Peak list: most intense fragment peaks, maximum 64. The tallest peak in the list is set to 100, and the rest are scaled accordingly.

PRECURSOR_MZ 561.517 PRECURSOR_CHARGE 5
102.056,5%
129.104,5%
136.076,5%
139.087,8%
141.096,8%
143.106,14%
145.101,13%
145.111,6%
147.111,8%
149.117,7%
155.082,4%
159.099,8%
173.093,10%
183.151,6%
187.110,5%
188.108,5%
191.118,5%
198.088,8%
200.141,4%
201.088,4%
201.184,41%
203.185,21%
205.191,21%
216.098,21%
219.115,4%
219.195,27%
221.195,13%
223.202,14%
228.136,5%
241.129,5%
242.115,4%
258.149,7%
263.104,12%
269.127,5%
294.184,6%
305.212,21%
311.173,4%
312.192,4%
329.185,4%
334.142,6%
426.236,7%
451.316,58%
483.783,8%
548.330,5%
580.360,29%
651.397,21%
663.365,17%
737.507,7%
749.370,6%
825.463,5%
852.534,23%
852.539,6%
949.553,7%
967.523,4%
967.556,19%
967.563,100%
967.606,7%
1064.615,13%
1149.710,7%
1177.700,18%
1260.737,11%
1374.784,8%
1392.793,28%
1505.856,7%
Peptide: (+304.21)-K(+304.21)DDPLTNLNTAFDVAEK(+304.21) (prob. 0.99)
Modifications: an iTRAQ 8-plex tag on the N-terminus, an iTRAQ 8-plex tag on K1 and an iTRAQ 8-plex tag on K17; Cleavages seen: 10 of 16; Organism: Felis catus; Residues the ladder does not order: T6-N7, N9-V14
Interpreted peaks:
967.563	b3
451.316	y1
580.360	y2
1392.793	b7
651.397	y3
305.212	whole tag
1177.700	b5
1064.615	b4
1260.737	b6-H2O
1374.784	b7-H2O
426.236	internal PLTN
737.507	b1
949.553	b3-H2O
1149.710	a5
1505.856	b8
852.539	b2
312.192	internal PLT

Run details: Taxonomy: Felis catus. The sample: time: 7 days post-infection. The digest was prepared with trypsin. Acquisition instrument: TripleTOF 5600.